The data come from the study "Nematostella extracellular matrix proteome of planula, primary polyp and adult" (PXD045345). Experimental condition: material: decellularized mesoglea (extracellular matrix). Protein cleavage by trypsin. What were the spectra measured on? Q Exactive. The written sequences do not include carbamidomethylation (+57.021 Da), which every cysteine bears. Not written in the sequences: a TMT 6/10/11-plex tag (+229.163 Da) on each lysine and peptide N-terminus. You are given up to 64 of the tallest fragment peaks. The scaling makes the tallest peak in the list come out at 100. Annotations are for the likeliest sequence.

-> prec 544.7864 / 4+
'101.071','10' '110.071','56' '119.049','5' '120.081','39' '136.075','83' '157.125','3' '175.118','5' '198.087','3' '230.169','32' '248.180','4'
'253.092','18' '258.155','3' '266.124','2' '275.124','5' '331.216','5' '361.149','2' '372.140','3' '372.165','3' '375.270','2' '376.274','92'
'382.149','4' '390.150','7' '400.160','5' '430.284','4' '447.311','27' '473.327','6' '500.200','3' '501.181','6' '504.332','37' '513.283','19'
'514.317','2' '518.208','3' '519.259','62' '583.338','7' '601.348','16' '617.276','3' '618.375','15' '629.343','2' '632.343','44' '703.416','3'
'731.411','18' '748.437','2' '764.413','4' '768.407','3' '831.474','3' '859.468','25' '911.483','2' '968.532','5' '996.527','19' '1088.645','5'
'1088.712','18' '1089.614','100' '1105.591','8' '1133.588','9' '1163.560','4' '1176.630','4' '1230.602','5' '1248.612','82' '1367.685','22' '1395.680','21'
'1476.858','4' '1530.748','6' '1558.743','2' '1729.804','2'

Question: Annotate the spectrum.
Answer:
m/z 376.27: y1
m/z 447.31: y2
m/z 504.33: y3
m/z 618.38: y4
m/z 519.26: b3
m/z 632.34: b4
m/z 731.41: b5
m/z 859.47: b6
m/z 996.53: b7
m/z 1133.59: b8
m/z 1248.61: b9
m/z 1395.68: b10
m/z 1558.74: b11
m/z 1729.80: b13
m/z 430.28: y2-NH3
m/z 601.35: y4-NH3
m/z 764.41: y5-NH3
m/z 911.48: y6-NH3
m/z 1163.56: y8-NH3
m/z 1230.60: b9-H2O
m/z 703.42: a5
m/z 831.47: a6
m/z 968.53: a7
m/z 1105.59: a8
m/z 1367.69: a10
m/z 1530.75: a11
m/z 253.09: int. HD
m/z 266.12: int. QH
m/z 275.12: int. HH
m/z 390.15: int. HHD
m/z 400.16: int. HDF
m/z 518.21: int. QHHD
m/z 101.07: imm. Q
m/z 110.07: imm. H
m/z 120.08: imm. F
m/z 136.08: imm. Y
m/z 230.17: intact tag

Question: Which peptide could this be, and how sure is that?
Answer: SSDLVQHHDFYNGAK (confidence 0.99)

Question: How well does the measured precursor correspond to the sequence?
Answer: The theoretical value, m/z 544.7851, yields a relative error of +2.3 ppm.

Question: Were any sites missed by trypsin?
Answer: No, none.

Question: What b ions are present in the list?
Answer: b3, b4, b5, b6, b7, b8, b9, b10, b11 and b13.

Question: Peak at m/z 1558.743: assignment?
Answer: m/z 1558.743 = b11; the first 11 residues (SSDLVQHHDFY), charge 1+.